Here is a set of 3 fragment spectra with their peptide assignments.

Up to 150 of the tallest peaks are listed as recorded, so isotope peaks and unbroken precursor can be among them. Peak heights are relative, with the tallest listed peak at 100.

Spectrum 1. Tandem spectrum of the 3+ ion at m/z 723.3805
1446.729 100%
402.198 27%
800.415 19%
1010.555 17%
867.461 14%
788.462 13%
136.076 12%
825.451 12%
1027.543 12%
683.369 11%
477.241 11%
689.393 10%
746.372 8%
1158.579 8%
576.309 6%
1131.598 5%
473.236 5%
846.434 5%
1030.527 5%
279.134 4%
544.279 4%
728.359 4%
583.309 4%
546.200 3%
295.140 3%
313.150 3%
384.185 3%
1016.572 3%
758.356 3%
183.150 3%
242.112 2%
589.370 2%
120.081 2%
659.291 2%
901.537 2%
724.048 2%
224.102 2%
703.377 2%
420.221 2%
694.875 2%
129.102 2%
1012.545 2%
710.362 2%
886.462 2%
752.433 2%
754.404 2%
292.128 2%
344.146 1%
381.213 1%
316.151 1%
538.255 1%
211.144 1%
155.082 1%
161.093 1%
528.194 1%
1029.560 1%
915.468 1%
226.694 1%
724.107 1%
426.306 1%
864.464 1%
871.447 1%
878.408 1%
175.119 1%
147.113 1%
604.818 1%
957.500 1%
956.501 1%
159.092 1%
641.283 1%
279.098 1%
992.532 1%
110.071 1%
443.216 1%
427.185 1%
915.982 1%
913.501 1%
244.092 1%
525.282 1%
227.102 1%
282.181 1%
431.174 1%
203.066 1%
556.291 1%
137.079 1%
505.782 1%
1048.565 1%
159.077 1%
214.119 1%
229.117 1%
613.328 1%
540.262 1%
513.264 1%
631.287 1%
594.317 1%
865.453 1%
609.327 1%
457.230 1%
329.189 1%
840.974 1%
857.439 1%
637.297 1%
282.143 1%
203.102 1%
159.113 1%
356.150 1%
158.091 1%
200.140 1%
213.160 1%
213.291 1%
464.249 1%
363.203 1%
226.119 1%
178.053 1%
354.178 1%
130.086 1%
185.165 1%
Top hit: EGHLEKTEIDEVVLVGGSTR
Estimated confidence: good, 90%
Protein: Heat shock 70 kDa protein 13 (HSPA13, P48723)
Protein positions: 391-410
Measured neutral mass: 2167.120 Da
Order not shown by the fragments: E1-I9, E11-V12, G17-T19
Annotated peaks:
immonium H 110.071
y1-17 158.091
a2 159.077
y1 175.119
y4 420.221
y5 477.241
y6 576.309
y7 689.393
y8 788.462
y10 1016.572
y11 1131.598

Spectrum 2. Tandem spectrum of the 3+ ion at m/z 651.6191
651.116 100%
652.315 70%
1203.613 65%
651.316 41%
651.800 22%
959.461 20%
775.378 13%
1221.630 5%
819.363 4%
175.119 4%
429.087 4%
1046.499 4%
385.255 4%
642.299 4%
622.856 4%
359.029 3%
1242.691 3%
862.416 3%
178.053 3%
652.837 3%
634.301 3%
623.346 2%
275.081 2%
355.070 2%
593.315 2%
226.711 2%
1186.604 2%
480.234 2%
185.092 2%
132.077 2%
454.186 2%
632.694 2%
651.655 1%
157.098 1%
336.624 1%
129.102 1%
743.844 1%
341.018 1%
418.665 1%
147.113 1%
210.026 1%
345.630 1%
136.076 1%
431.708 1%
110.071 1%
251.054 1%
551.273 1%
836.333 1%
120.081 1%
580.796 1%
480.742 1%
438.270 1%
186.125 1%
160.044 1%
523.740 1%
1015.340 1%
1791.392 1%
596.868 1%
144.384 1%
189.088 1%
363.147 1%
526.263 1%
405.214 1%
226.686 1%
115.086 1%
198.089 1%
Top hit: NC[+57.0215]SASTSQASPSPC[+57.0215]ITER
Estimated confidence: good, 90%
Protein: Isoform 7 of ADP-ribosylation factor-like protein 6-interacting protein 4 (ARL6IP4, Q66PJ3-7)
Protein positions: 35-52
Measured neutral mass: 1951.835 Da
Order not shown by the fragments: N1-C2, S3-Q8, P13-I15, T16-E17
Annotated peaks:
y1 175.119
b2 275.081
y3 405.214
y7^2 431.708
y8^2 480.234
y6 775.378
b8 836.333
y7 862.416
y8 959.461
y9 1046.499

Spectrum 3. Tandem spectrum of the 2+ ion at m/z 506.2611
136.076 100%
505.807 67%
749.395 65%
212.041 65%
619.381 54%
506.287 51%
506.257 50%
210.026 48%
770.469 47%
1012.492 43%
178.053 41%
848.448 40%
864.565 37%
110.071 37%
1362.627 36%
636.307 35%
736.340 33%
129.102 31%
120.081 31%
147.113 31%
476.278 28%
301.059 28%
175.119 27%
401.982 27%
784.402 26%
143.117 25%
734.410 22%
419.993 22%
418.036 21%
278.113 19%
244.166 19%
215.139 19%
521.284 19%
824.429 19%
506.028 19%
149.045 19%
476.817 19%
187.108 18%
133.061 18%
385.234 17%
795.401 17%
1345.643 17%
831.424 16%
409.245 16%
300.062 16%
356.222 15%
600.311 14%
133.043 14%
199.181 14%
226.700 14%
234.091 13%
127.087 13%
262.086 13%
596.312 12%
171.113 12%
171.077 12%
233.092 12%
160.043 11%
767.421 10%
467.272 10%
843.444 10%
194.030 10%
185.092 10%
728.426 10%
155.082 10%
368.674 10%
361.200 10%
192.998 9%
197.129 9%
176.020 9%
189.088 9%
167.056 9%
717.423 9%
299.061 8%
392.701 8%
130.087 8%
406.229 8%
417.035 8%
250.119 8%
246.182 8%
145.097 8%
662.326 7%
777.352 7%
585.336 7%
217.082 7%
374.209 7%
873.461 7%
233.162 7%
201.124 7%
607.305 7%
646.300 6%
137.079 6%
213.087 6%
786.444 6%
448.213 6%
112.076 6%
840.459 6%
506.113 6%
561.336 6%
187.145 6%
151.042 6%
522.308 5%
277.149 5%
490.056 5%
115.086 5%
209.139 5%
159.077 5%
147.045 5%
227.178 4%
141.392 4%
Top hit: YNDPIYVK
Estimated confidence: good, 85%
Measured neutral mass: 1010.508 Da
Order not shown by the fragments: P4-I5
Annotated peaks:
y1-18 129.102
y1-17 130.087
immonium Y 136.076
immonium Y iso1 137.079
y1 147.113
y2 246.182
a2 250.119
b2 278.113
y3 409.245
y5 619.381
y6 734.410
y7-17 831.424
y7 848.448

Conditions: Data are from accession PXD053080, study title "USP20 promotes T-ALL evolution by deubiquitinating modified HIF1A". This sample is of Homo sapiens origin. The peptides result from digestion with trypsin. Run on Orbitrap Exploris 480. Fragments with a clear isotope pattern were recalculated as singly charged ions.